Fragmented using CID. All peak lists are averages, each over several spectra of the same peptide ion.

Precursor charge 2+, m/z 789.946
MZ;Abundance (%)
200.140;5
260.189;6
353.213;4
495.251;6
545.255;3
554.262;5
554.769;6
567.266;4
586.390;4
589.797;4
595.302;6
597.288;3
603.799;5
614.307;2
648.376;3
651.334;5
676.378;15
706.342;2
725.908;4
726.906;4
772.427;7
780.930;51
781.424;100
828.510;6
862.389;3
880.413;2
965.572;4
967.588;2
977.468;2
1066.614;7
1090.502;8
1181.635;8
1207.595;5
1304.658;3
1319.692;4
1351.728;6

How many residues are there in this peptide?
Its length is 14 residues.

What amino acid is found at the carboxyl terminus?
Lysine, i.e. K.

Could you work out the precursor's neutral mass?
The neutral mass is 1577.877 Da, from (m/z − 1.00728) × 2.

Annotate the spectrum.
260.189 [y2 +LK], 586.390 [y5 +NVI], 828.510 [y7 +EL], 965.572 [y8 +H], 1066.614 [y9 +T], 1181.635 [y10 +D], 1351.728 [y12 +GI], 676.378 [y12²⁺], 725.908 [y13²⁺ +V], 614.307 [b6], 880.413 [b8 +HE], 554.262 [b10²⁺ +LN], 603.799 [b11²⁺ +V], 1319.692 [b12 +I], 495.251 [b5-H2O], 597.288 [b6-NH3], 862.389 [b8-H2O], 1090.502 [b10-NH3], 545.255 [b10-H2O²⁺], 595.302 [b11-NH3²⁺], 651.334 [b12-H2O²⁺], 200.140 [a2], 780.930 [prec-H2O²⁺], 781.424 [prec-NH3²⁺], 554.769 [b10²⁺+i]

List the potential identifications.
{"QVGIDTHELNVILK": "confident"}

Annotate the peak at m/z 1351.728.
You are looking at y12 at m/z 1351.728, which corresponds to the last 12 residues (GIDTHELNVILK), charge 1+.

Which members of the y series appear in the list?
y2, y5, y7, y8, y9, y10, y12 and y13.

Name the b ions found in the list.
b6, b8, b10, b11 and b12.